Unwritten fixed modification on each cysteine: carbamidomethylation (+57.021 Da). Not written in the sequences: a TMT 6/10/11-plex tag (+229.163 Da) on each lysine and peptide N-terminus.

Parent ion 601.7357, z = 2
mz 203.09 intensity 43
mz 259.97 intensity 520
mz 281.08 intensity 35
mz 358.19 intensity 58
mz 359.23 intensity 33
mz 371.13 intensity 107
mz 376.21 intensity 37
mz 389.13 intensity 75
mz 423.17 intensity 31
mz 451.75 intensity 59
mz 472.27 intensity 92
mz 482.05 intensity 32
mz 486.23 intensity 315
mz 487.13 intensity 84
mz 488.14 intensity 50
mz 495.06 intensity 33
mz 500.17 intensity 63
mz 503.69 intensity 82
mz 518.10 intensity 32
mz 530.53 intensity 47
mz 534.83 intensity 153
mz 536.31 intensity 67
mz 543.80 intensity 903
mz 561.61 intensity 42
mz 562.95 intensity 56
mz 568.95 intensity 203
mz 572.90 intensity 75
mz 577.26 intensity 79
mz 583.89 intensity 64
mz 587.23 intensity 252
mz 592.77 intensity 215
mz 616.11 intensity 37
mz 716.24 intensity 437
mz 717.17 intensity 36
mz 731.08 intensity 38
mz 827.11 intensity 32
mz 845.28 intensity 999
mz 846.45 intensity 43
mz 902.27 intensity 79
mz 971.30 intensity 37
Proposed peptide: ELDEEGS(ph)D (very strong, 99%)
Formula: C42[13C]4H73N9[15N]O25P
Monoisotopic mass: 1201.4590 Da
Explained intensity: 52%
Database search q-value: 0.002
Observed mass: 1201.457 Da
Cleavage: one end was not made by the enzyme
Marked peaks:
mz 203.09 intensity 43 y2-H3PO4
mz 259.97 intensity 520 y3-H3PO4
mz 281.08 intensity 35 unknown
mz 358.19 intensity 58 unknown
mz 359.23 intensity 33 unknown
mz 371.13 intensity 107 unknown
mz 376.21 intensity 37 unknown
mz 389.13 intensity 75 y4-H3PO4
mz 423.17 intensity 31 unknown
mz 451.75 intensity 59 unknown
mz 472.27 intensity 92 b2
mz 482.05 intensity 32 unknown
mz 486.23 intensity 315 unknown
mz 487.13 intensity 84 unknown
mz 488.14 intensity 50 unknown
mz 495.06 intensity 33 unknown
mz 500.17 intensity 63 unknown
mz 503.69 intensity 82 unknown
mz 518.10 intensity 32 y5-H3PO4
mz 530.53 intensity 47 unknown
mz 534.83 intensity 153 unknown
mz 536.31 intensity 67 unknown
mz 543.80 intensity 903 unknown
mz 561.61 intensity 42 unknown
mz 562.95 intensity 56 unknown
mz 568.95 intensity 203 unknown
mz 572.90 intensity 75 unknown
mz 577.26 intensity 79 unknown
mz 583.89 intensity 64 unknown
mz 587.23 intensity 252 b3
mz 592.77 intensity 215 p-H2O^2+
mz 616.11 intensity 37 y5
mz 716.24 intensity 437 b4
mz 717.17 intensity 36 b4 isotope
mz 731.08 intensity 38 y6
mz 827.11 intensity 32 unknown
mz 845.28 intensity 999 b5
mz 846.45 intensity 43 b5 isotope
mz 902.27 intensity 79 b6
mz 971.30 intensity 37 b7-H3PO4

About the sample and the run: The sample derives from Homo sapiens. Conditions of this sample: strain: HEK293T; material: cells; extract: phosphopeptide enrichment (Fe-NTA); fraction: 1. Digested with trypsin. The peptide ions were fragmented by CID; the mass spectrometer was Orbitrap Fusion Lumos. The fragment scans are low resolution (about ±0.5 m/z).